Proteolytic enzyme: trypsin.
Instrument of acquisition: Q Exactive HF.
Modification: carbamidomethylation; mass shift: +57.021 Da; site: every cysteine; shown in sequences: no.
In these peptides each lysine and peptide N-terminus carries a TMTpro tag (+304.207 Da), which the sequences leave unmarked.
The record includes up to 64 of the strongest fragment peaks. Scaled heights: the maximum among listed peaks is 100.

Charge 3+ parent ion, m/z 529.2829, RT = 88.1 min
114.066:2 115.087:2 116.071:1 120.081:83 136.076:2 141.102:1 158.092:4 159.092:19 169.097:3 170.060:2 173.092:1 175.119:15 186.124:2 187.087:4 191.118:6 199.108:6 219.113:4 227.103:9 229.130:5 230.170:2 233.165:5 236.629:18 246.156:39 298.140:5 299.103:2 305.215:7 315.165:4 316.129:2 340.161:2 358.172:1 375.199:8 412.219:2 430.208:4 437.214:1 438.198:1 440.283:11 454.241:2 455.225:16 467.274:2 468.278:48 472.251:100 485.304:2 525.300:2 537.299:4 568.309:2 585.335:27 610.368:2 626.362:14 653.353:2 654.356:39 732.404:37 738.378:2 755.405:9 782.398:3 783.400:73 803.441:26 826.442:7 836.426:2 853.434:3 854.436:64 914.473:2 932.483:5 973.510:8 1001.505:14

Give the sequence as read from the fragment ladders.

The precursor at m/z 529.2829, charge 3+, has a neutral mass of 1584.827 Da.

Reading the y ions from the C-terminus, with water plus a proton (19.018) as the start:
y1 175.119: +156.101 = R
y2 246.156: +71.037 = A
y3 375.199: +129.043 = E
y4 472.251: +97.052 = P
y5 585.335: +113.084 = L/I
y6 732.404: +147.069 = F
y7 803.441: +71.037 = A
y8 932.483: +129.042 = E
Taking the last y ion from MH+ leaves 653.35 = tentatively W + Y, after taking off the terminal +304.21, order unknown

b fragments, read from the N-terminus, starting with one proton (1.007):
b1 468.278: +467.271 = Y with the terminal +304.21
b2 654.356: +186.078 = W
b3 783.400: +129.044 = E
b4 854.436: +71.036 = A
b5 1001.505: +147.069 = F

Peptide match YWEAFLPEAR; calc. mass 1584.826 Da. Note that the steps do not separate L from I.

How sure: 0.99
Explained peaks: 120.08: imm(F), 136.08: imm(Y), 158.09: y1-NH3, 159.09: imm(W), 175.12: y1, 191.12: AF-CO internal, 199.11: PE-CO internal, 219.11: AF internal, 227.10: PE internal, 229.13: y2-NH3, 236.63: y4²⁺, 246.16: y2, 298.14: PEA internal, 305.22: intact tag, 316.13: WE internal, 358.17: y3-NH3, 375.20: y3, 440.28: a1, 454.24: y4-H2O, 455.23: y4-NH3, 468.28: b1, 472.25: y4, 568.31: y5-NH3, 585.34: y5, 626.36: a2, 654.36: b2, 732.40: y6, 755.41: a3, 783.40: b3, 803.44: y7, 826.44: a4, 836.43: b4-H2O, 854.44: b4, 914.47: y8-H2O, 932.48: y8, 973.51: a5, 1001.51: b5